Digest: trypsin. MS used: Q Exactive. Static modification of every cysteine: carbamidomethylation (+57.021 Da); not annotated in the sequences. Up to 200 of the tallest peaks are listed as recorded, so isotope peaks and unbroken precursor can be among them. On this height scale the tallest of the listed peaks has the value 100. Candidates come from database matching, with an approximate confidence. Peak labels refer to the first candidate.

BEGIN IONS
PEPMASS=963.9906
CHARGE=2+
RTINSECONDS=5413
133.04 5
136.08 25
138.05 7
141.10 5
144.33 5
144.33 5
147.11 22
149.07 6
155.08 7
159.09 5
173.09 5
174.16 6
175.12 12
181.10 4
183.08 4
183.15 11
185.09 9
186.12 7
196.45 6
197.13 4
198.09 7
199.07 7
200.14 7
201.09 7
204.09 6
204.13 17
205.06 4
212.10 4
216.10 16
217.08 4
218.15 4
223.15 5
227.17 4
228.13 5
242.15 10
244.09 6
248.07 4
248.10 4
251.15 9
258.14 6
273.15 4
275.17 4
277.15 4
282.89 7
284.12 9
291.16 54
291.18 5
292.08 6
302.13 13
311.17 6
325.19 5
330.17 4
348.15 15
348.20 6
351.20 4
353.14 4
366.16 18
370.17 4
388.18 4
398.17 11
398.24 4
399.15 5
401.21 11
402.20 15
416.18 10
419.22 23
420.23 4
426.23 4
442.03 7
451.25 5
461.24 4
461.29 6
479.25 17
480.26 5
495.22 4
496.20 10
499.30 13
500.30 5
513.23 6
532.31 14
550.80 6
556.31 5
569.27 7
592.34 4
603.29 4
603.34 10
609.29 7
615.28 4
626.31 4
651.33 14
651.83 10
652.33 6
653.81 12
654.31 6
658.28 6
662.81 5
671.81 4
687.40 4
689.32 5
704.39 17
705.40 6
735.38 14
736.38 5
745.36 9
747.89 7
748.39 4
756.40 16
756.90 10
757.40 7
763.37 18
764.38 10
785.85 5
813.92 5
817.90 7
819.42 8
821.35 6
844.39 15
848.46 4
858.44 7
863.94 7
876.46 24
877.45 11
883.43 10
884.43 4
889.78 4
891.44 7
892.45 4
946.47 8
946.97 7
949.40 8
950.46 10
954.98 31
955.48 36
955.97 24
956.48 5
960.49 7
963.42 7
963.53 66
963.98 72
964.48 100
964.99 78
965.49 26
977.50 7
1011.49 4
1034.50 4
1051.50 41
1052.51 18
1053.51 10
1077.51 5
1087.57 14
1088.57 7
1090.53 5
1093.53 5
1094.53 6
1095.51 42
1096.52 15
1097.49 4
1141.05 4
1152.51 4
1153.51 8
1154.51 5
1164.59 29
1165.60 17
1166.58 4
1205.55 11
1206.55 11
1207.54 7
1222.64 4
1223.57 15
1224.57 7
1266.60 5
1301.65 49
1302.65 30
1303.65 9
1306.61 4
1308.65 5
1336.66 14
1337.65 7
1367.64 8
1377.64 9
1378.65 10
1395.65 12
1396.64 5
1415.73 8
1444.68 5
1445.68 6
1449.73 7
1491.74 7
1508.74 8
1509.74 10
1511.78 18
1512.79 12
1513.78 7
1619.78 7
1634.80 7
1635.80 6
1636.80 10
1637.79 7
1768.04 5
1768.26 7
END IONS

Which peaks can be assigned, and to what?
147.11 is y1+ | 173.09 is a2+ | 183.08 is b2-H2O+ | 186.12 is y2-H2O+ | 198.09 is TN-H2O internal | 199.07 is DT-H2O internal | 201.09 is b2+ | 204.13 is y2+ | 212.10 is NP internal | 216.10 is TN internal | 217.08 is DT internal | 223.15 is IH-CO internal | 242.15 is LQ internal | 251.15 is IH internal | 273.15 is y3-H2O+ | 284.12 is b3-H2O+ | 291.16 is y3+ | 302.13 is b3+ | 325.19 is NPI internal | 348.20 is PIH internal | 388.18 is a4+ | 398.17 is b4-H2O+ | 399.15 is b4-NH3+ | 401.21 is y4-H2O+ | 402.20 is y4-NH3+ | 416.18 is b4+ | 419.22 is y4+ | 420.23 is y4+ 13C | 426.23 is TNPI internal | 461.29 is PIHL internal | 495.22 is b5-H2O+ | 496.20 is b5-NH3+ | 513.23 is b5+ | 532.31 is y5+ | 603.29 is b11-H2O++ | 603.34 is y6+ | 609.29 is b6-NH3+ | 626.31 is b6+ | 651.33 is y12++ | 651.83 is y12++ 13C | 652.33 is y12++ 13C2 | 653.81 is b12-H2O++ | 654.31 is b12-H2O++ 13C | 662.81 is b12++ | 689.32 is b13-H2O++ | 704.39 is y7+ | 705.40 is y7+ 13C | 735.38 is a7+ | 736.38 is a7+ 13C | 745.36 is b7-H2O+ | 756.40 is y14++ | 756.90 is y14++ 13C | 757.40 is y14++ 13C2 | 763.37 is b7+ | 764.38 is b7+ 13C | 819.42 is y8+ | 848.46 is a8+ | 858.44 is b8-H2O+ | 863.94 is y16++ | 876.46 is b8+ | 877.45 is b8+ 13C | 950.46 is y9+ | 954.98 is precursor-H2O++ | 955.48 is precursor-H2O++ 13C | 955.97 is precursor-H2O++ 13C2 | 956.48 is precursor-H2O++ 13C3 | 963.98 is precursor++ | 964.48 is precursor++ 13C | 977.50 is b9+ | 1051.50 is y10+ | 1052.51 is y10+ 13C | 1053.51 is y10+ 13C2 | 1090.53 is b10-H2O+ | 1164.59 is y11+ | 1165.60 is y11+ 13C | 1205.55 is b11-H2O+ | 1206.55 is b11-NH3+ | 1207.54 is b11-NH3+ 13C | 1223.57 is b11+ | 1224.57 is b11+ 13C | 1301.65 is y12+ | 1302.65 is y12+ 13C | 1303.65 is y12+ 13C2 | 1306.61 is b12-H2O+ | 1377.64 is b13-H2O+ | 1378.65 is b13-H2O+ 13C | 1395.65 is b13+ | 1508.74 is b14+ | 1509.74 is b14+ 13C | 1511.78 is y14+ | 1512.79 is y14+ 13C | 1513.78 is y14+ 13C2 | 1619.78 is b15-NH3+ | 1636.80 is b15+ | 1637.79 is b15+ 13C

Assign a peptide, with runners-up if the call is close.
EATNPIHLTMDTALQSGK
Confidence in the match: very likely, 90%

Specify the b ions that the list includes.
b2, b3, b4, b5, b6, b7, b8, b9, b11, b12, b13, b14 and b15.

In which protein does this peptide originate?
Eukaryotic translation initiation factor 3 subunit F (EIF3F, A0A671UPF0), residues 117 to 134.

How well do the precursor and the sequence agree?
Expected m/z 963.9831; deviation +7.8 ppm.

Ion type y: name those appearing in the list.
y1, y2, y3, y4, y5, y6, y7, y8, y9, y10, y11, y12, y14 and y16.